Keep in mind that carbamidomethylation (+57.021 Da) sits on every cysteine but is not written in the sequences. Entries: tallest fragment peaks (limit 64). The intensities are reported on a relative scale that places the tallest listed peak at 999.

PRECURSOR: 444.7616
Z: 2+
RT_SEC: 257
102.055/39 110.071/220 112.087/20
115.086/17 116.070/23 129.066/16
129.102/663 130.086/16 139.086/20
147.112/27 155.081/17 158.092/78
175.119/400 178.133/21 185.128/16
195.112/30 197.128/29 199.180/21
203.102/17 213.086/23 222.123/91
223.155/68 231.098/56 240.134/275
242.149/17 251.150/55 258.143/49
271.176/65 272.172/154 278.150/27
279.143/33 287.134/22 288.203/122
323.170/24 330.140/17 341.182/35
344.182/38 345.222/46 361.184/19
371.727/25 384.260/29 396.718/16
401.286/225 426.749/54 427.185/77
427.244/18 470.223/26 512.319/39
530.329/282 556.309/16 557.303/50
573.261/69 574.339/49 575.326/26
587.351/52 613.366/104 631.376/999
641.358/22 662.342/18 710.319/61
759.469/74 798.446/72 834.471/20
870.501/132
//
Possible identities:
1. EKTELLR, toss-up, 55%
2. EKTEIIR, toss-up, 45%
Precursor neutral mass: 887.509 Da
Explained peaks, taking the likeliest candidate:
175.119 → y1
288.203 → y2
401.286 → y3
530.329 → y4
631.376 → y5
759.469 → y6
258.143 → b2
158.092 → y1-NH3
271.176 → y2-NH3
384.260 → y3-NH3
512.319 → y4-H2O
613.366 → y5-H2O
371.727 → y6-NH3 2+
240.134 → b2-H2O
341.182 → b3-H2O
470.223 → b4-H2O
102.055 → a1
203.102 → int. TE-CO
213.086 → int. TE-H2O
231.098 → int. TE
344.182 → int. TEL
112.087 → immonium R-NH3

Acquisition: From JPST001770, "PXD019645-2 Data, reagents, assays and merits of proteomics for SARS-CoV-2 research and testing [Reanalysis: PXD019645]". The sample was digested using trypsin. The mass spectrometer used for acquisition was Orbitrap Fusion Lumos.